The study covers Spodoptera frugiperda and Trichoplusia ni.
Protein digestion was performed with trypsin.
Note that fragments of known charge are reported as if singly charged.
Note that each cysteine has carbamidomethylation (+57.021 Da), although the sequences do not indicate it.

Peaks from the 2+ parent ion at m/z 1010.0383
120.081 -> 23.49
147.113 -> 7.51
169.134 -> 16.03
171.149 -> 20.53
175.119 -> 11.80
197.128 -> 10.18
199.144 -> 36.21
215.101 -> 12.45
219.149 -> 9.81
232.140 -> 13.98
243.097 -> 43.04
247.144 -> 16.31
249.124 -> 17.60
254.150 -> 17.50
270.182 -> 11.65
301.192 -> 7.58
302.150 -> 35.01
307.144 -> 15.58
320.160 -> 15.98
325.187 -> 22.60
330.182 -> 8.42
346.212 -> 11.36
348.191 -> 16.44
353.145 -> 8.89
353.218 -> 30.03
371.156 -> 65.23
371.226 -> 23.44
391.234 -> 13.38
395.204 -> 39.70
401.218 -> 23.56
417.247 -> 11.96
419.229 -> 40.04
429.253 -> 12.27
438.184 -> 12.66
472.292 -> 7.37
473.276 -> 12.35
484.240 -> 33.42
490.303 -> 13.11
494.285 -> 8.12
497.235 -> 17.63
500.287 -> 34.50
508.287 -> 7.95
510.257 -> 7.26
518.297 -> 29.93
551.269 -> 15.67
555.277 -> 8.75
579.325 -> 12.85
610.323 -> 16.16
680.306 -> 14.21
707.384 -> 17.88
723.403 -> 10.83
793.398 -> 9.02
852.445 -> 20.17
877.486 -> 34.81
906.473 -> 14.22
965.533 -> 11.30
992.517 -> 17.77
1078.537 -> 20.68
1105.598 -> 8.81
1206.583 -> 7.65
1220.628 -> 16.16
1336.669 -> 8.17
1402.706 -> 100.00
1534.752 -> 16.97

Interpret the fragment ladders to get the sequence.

Converting the precursor at m/z 1010.0383 (2+) to neutral mass gives 2018.062 Da.

y-ion ladder, read starting at the C-terminus, from H2O plus a proton (19.018):
y1 147.113: +128.095 = K
y2 307.144: +160.031 = C(+57.02)
y3 438.184: +131.040 = M
y4 551.269: +113.085 = L/I
y5 680.306: +129.037 = E
y6 793.398: +113.092 = L/I
y7 906.473: +113.075 = L/I
y9 1078.537: +172.064 = a gap that could be D + G
y10 1206.583: +128.046 = Q
y12 1402.706: +196.123 = a gap that could be P + V
Interval from the last y ion to the full peptide (MH+): 616.36 = a stretch that the mass alone does not identify

b ions read from the N-terminal end; the starting point is a proton (1.007):
b2 199.144: +198.137 = maybe V + V
b3 270.182: +71.038 = A
b4 371.226: +101.044 = T
b5 518.297: +147.071 = F

Given the precursor mass, the b ion at 518.297 and the y ion at 1402.706 break bonds that are 99.07 apart: V

Combined: <gap 198.137>ATFV<gap 196.123>Q<gap 172.064>LLELMCK. These steps give only the mass of each gap. Leu and Ile weigh the same, so both are written L.

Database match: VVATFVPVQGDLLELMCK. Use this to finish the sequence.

198.137: VV, 198.137 by calculation
196.123: PV, 196.121 by calculation
172.064: GD, 172.048 by calculation
Whole peptide: calculated 2018.058 Da, measured 2018.062.

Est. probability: 99%
Ion assignments:
- F immonium, 120.081
- y1+, 147.113
- a2+, 171.149
- b2+, 199.144
- b3+, 270.182
- ATF-H2O internal, 302.150
- y2+, 307.144
- ATF internal, 320.160
- PVQ internal, 325.187
- TFV-H2O internal, 330.182
- TFV internal, 348.191
- b4-H2O+, 353.218
- b4+, 371.226
- VATF internal, 419.229
- y3+, 438.184
- a5+, 490.303
- PVQGD internal, 497.235
- b5-H2O+, 500.287
- b5+, 518.297
- y4+, 551.269
- PVQGDL internal, 610.323
- y5+, 680.306
- y6+, 793.398
- y7+, 906.473
- y9+, 1078.537
- y10+, 1206.583
- y12+, 1402.706